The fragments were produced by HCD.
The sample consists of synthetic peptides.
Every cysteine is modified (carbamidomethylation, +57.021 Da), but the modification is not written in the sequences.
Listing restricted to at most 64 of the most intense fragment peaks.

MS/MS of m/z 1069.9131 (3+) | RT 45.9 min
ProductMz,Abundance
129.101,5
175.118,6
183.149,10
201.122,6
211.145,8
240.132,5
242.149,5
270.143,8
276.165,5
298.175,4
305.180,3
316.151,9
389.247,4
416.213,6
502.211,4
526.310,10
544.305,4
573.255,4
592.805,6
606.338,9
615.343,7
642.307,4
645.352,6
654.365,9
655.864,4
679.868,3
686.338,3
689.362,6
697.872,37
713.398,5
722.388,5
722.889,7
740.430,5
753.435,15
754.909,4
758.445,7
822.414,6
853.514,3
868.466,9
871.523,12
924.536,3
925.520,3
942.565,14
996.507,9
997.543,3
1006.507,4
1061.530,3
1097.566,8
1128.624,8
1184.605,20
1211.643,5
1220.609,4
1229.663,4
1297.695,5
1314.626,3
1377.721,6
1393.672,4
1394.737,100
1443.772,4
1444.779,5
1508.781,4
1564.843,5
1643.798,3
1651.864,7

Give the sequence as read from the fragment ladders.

Precursor m/z 1069.9131 at 3+ works out to 3206.717 Da neutral mass.

y fragments, read from the C-terminus, starting with one water and one proton (19.018):
y1 175.118: +156.100 = R
y2 276.165: +101.047 = T
y3 389.247: +113.082 = L/I
y4 526.310: +137.063 = H
y5 654.365: +128.055 = Q
y6 753.435: +99.070 = V
y7 868.466: +115.031 = D
y8 996.507: +128.041 = Q
y9 1097.566: +101.059 = T
y10 1184.605: +87.039 = S
y11 1297.695: +113.090 = L/I
y12 1394.737: +97.042 = P
y14 1564.843: +170.106 = possibly A + V, or G + L/I
y15 1651.864: +87.021 = S
From: last y ion; to: whole peptide (MH+); difference: 1555.86 = a gap (residues unknown)

b fragments, read from the N-terminus, starting with one proton (1.007):
b ion 416.213: +415.206 = a gap (residues unknown)
b ion 544.305: +128.092 = K
b ion 645.352: +101.047 = T
b ion 758.445: +113.093 = L/I
b ion 871.523: +113.078 = L/I
b ion 942.565: +71.042 = A
b ion 1128.624: +186.059 = possibly A + D, or E + G
b ion 1229.663: +101.039 = T
b ion 1443.772: +214.109 = possibly D + V

From b 1443.772, y 1651.864 and the neutral mass: 113.10 = L/I

Reading, N- to C-terminus: <415.206>KTLLA<186.059>T<214.109>LS<170.106>PLSTQDVQHLTR (unresolved stretches are given as masses). Leu and Ile weigh the same, so both are written L.

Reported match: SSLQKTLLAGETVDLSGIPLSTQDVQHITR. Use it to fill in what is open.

415.206 Da is SSLQ, whose residues add up to 415.207.
186.059 Da is GE, whose residues add up to 186.064.
214.109 Da is VD, whose residues add up to 214.095.
170.106 Da is GI, whose residues add up to 170.106.
Total: 3206.715 Da calculated, 3206.717 Da from the precursor.

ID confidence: very strong
Peak annotations: y1 175.118; internal-IP-CO 183.149; internal-SL 201.122; internal-IP 211.145; internal-LQ 242.149; b3-H2O 270.143; y2 276.165; internal-PLS 298.175; internal-TVD 316.151; y3 389.247; b4 416.213; y4 526.310; b5 544.305; y10++ 592.805; b12-H2O++ 606.338; b12++ 615.343; internal-PLSTQD 642.307; b6 645.352; y5 654.365; b13-H2O++ 655.864; y12-NH3++ 689.362; y12++ 697.872; b14++ 722.388; b14++ 13C 722.889; b7-H2O 740.430; y6 753.435; b7 758.445; b8-H2O 853.514; y7 868.466; b8 871.523; b9-H2O 924.536; b9-NH3 925.520; b9 942.565; y8 996.507; y9 1097.566; b11 1128.624; y10 1184.605; b12-H2O 1211.643; b12 1229.663; y11 1297.695; y12-NH3 1377.721; y12 1394.737; b14 1443.772; b14 13C 1444.779; b29-NH3++ 1508.781; y14 1564.843; y15 1651.864